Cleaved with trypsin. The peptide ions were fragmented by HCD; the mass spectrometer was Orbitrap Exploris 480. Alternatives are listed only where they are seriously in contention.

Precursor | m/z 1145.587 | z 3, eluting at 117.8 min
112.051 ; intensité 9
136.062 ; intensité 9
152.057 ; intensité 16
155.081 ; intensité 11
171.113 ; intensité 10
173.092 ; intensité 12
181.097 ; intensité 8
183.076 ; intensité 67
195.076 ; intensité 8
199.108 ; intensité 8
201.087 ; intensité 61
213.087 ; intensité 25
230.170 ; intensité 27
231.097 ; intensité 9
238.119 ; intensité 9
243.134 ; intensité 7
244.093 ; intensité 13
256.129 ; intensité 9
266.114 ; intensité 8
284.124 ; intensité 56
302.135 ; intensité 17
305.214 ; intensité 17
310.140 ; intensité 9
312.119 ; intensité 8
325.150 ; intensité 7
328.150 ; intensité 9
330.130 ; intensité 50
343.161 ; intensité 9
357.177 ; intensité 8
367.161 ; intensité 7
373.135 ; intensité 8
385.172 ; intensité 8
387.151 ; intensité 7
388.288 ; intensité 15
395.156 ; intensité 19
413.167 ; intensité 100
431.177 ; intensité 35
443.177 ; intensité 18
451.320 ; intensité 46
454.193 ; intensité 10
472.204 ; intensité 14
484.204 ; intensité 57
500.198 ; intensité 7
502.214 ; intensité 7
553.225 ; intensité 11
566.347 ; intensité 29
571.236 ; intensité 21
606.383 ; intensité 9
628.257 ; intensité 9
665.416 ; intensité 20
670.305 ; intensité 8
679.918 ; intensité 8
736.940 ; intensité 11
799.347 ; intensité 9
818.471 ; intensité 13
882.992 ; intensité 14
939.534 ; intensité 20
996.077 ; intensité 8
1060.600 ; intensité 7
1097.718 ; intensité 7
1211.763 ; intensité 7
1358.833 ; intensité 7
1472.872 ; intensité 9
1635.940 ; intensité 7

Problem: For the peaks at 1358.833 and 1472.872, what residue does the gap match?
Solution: Between the peaks lies a gap of 114.039, matching asparagine (N), for which the residue mass is 114.043.

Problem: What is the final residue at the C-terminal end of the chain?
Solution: It is lysine (K).

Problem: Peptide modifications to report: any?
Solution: Yes. Modification entry: acetylation on the N-terminus, a TMTpro tag on K22 and a TMTpro tag on K25.

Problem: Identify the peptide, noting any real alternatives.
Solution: [+42.0106]-SAETASGPTEDQVEILEYNFNK[+304.2071]VDK[+304.2071] [almost certain, 99%]

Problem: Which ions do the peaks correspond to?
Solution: 413.167: b_4-H2O, 183.076: b_2-H2O, 201.087: b_2, 484.204: b_5-H2O, 330.130: b_3, 451.320: y_1, 431.177: b_4, 566.347: y_2, 213.087: int. ET-H2O, 571.236: b_6-H2O, 939.534: y_10 2+, 665.416: y_3, 443.177: int. PTED, 302.135: a_3, 305.214: intact tag, 472.204: int. EDQV, 882.992: y_9 2+, 818.471: y_8 2+, 244.093: int. DQ, 173.092: a_2, 155.081: int. GP, 736.940: y_7 2+, 171.113: int. PT-CO, 231.097: int. ET, 1472.872: y_7, 606.383: y_5 2+, 628.257: b_7-H2O, 256.129: int. GPT, 328.150: int. PTE, 238.119: int. GPT-H2O, 310.140: int. PTE-H2O, 343.161: int. DQV, 181.097: int. PT-H2O, 996.077: y_11 2+, 670.305: int. PTEDQV, 385.172: int. GPTE, 679.918: y_6 2+, 373.135: int. EDQ, 199.108: int. PT, 357.177: int. QVE, 312.119: b_3-H2O, 1211.763: y_5, 502.214: b_5, 1097.718: y_4, 1635.940: y_8, 243.134: int. EI, 1060.600: y_12 2+, 1358.833: y_6

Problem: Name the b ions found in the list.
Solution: b2, b3, b4 and b5.

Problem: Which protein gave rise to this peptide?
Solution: Homeodomain-only protein (HOPX, Q9BPY8), residues 2 to 26.